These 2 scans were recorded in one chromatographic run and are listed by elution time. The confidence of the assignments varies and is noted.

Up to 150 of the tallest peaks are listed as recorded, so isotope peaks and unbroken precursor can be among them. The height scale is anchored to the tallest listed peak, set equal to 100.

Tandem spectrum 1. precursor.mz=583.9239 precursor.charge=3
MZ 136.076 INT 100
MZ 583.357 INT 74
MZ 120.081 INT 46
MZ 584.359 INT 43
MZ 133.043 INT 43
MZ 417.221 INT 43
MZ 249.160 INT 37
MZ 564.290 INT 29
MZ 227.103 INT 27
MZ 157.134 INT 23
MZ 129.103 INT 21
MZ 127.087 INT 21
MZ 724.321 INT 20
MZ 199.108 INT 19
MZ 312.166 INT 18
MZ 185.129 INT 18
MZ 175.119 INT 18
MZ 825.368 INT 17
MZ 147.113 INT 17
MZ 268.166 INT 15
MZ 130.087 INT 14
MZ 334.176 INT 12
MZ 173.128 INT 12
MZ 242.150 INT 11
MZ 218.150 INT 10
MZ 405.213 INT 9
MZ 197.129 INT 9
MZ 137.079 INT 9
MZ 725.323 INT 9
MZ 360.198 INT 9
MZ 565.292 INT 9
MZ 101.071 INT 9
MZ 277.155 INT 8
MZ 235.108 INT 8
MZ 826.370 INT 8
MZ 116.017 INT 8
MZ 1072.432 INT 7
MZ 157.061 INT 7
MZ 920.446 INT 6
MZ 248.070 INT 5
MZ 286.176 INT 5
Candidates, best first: unknown

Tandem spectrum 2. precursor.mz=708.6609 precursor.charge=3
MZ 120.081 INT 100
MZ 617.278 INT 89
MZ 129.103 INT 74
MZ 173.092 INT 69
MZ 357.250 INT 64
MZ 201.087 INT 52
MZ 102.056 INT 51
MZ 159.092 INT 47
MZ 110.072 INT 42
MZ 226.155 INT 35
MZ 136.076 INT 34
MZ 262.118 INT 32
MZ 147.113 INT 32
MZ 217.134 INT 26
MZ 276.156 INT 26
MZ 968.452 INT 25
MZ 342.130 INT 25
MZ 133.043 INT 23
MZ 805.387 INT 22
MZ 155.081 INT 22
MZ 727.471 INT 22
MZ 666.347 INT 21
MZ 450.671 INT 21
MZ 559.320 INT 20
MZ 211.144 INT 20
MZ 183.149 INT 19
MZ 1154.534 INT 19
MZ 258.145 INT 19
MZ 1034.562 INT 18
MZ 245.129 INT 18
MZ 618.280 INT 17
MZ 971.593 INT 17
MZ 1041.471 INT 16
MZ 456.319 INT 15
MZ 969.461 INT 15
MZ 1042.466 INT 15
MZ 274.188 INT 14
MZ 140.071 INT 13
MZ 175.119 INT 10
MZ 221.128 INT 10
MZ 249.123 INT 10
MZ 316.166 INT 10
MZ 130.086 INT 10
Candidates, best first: no reliable match

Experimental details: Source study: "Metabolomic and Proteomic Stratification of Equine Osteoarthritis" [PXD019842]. Sample source (organism): Equus caballus. Sample conditions: material: synovial fluid; extract: ProteoMiner depleted. Proteins were digested with trypsin. The spectra were recorded on Q Exactive.